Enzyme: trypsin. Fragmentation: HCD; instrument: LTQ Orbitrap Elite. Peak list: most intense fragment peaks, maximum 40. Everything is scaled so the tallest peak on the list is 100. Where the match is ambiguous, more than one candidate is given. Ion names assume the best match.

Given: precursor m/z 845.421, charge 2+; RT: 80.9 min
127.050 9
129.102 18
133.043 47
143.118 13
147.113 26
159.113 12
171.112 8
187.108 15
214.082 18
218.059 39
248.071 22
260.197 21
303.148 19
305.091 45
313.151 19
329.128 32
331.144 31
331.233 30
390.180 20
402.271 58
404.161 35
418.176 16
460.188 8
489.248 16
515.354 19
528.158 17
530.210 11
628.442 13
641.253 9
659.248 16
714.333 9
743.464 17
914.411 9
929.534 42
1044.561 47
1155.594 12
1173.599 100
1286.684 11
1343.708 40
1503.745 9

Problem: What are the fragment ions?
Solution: 1173.599 [y(11)]; 402.271 [y(4)]; 133.043 [imm(C(cam))]; 1044.561 [y(10)]; 305.091 [int. SC[Carbamidomethyl]G]; 929.534 [y(9)]; 1343.708 [y(13)]; 218.059 [int. C[Carbamidomethyl]G]; 404.161 [b(4)]; 329.128 [b(3)-H2O]; 331.144 [int. C[Carbamidomethyl]GI]; 331.233 [y(3)]; 147.113 [y(1)]; 248.071 [int. SC[Carbamidomethyl]]; 260.197 [y(2)]; 129.102 [y(1)-H2O]; 418.176 [int. SC[Carbamidomethyl]GI]; 187.108 [b(2)]; 143.118 [int. GI-CO]; 1155.594 [y(11)-H2O]; 159.113 [a(2)]; 1286.684 [y(12)]; 1503.745 [y(14)]; 171.112 [int. GI]; 460.188 [int. C[Carbamidomethyl]GIE]

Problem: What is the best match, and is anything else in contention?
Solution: VSC[Carbamidomethyl]GIEDAEDLVAALK
Confidence: 0.98
Alternative assignments: n/a

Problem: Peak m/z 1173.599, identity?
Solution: The signal at m/z 1173.599 corresponds to y(11), namely the last 11 residues (EDAEDLVAALK), charge 1+.

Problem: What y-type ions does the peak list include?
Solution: y1, y2, y3, y4, y9, y10, y11, y12, y13 and y14.

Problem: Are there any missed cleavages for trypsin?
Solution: Zero missed sites.

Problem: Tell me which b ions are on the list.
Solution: b2 and b4.